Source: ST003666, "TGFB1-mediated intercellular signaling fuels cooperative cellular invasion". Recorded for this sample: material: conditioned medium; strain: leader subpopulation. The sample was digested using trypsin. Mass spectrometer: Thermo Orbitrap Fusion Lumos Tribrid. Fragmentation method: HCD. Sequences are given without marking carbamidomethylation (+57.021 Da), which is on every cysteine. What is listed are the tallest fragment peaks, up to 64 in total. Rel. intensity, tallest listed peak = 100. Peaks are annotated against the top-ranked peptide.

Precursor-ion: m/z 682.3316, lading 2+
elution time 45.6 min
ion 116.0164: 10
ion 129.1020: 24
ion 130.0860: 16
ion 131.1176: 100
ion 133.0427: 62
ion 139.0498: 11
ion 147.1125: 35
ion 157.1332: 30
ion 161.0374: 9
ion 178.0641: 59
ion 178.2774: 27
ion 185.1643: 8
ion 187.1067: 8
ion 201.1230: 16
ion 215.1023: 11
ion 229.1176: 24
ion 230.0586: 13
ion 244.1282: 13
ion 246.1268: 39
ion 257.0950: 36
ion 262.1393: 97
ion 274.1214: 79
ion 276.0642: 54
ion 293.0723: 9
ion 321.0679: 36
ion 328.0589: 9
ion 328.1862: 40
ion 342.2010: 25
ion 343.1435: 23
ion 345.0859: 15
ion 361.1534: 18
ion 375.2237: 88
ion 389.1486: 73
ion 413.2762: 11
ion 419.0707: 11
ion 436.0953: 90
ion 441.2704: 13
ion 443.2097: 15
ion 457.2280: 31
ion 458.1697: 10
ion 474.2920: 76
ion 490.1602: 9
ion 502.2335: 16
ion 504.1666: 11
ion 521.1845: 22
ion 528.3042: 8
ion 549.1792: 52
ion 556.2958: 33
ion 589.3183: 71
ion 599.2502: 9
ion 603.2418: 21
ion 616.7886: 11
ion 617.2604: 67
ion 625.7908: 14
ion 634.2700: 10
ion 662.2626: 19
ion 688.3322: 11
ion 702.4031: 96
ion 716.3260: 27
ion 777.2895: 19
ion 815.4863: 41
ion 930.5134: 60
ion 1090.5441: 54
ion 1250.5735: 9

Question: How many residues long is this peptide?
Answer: Residue count: 11.

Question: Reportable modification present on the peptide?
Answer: No modification to report.

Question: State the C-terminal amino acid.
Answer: It is lysine (K).

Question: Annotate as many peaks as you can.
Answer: 147.1125: y1 +K; 262.1393: y2 +D; 375.2237: y3 +L; 474.2920: y4 +V; 589.3183: y5 +D; 702.4031: y6 +L; 815.4863: y7 +I; 930.5134: y8 +D; 1090.5441: y9 +C; 1250.5735: y10 +C; 625.7908: y10++; 274.1214: b2 +IC; 549.1792: b4 +CD; 662.2626: b5 +I; 129.1020: y1-H2O; 130.0860: y1-NH3; 244.1282: y2-H2O; 616.7886: y10-H2O++; 246.1268: a2; 521.1845: a4; 634.2700: a5; 187.1067: int(DV-CO); 201.1230: int(DI-CO); 215.1023: int(DV); 229.1176: int(DI); 276.0642: int(CD); 293.0723: int(CC-CO); 321.0679: int(CC); 328.1862: int(LDV); 342.2010: int(DIL); 389.1486: int(CDI); 436.0953: int(CCD); 441.2704: int(ILDV); 443.2097: int(DVLD); 457.2280: int(DILD); 502.2335: int(CDIL); 133.0427: C(cam) immonium

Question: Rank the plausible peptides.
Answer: ICCDILDVLDK
Probability: 0.99